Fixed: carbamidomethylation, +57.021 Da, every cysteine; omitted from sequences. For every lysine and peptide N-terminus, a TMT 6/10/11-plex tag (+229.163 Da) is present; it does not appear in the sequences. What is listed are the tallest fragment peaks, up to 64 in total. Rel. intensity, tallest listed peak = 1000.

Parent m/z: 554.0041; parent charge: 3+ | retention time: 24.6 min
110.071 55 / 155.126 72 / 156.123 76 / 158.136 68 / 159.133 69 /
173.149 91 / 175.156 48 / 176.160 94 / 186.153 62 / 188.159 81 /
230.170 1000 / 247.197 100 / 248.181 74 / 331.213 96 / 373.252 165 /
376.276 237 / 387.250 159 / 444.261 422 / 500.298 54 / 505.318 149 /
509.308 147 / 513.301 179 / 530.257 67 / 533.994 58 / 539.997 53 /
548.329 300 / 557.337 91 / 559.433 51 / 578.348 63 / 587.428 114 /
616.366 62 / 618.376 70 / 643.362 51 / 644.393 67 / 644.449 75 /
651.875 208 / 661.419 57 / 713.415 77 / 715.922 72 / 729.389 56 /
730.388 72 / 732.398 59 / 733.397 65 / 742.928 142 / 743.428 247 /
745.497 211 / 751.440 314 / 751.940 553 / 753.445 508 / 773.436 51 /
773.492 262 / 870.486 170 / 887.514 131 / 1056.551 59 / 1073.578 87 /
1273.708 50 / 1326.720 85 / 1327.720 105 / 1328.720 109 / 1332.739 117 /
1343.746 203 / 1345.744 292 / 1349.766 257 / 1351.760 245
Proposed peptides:
  KGEPEREK, likely
Neutral mass: 1658.990 Da
What each peak is: 230.170: whole tag | 444.261: y5++ | 548.329: precursor-NH3+++ | 773.492: b3 | 376.276: y1 | 745.497: a3 | 870.486: y5-NH3 | 387.250: b3++ | 505.318: y2 | 887.514: y5 | 587.428: b1 | 331.213: y3++ | 1073.578: y7 | 644.449: b2 | 644.393: y3-NH3 | 578.348: b6++ | 1056.551: y7-NH3 | 661.419: y3 | 500.298: b5++ | 559.433: a1 | 773.436: y4-NH3

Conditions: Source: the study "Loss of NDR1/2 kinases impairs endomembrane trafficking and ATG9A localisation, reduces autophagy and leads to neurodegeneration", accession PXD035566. Sample from Mus musculus. Sample conditions: strain: C57BL/6J background; material: hippocampus; time: postnatal day 20; extract: total proteome (phospho-enrichment flow-through), high-pH reversed-phase fraction; tmt mix: 5 control and 5 Ndr1/2 double knockout hippocampi; fraction: high-pH fraction 4. The proteins underwent trypsin digestion. Instrument used: Orbitrap Eclipse. Fragmentation used: HCD.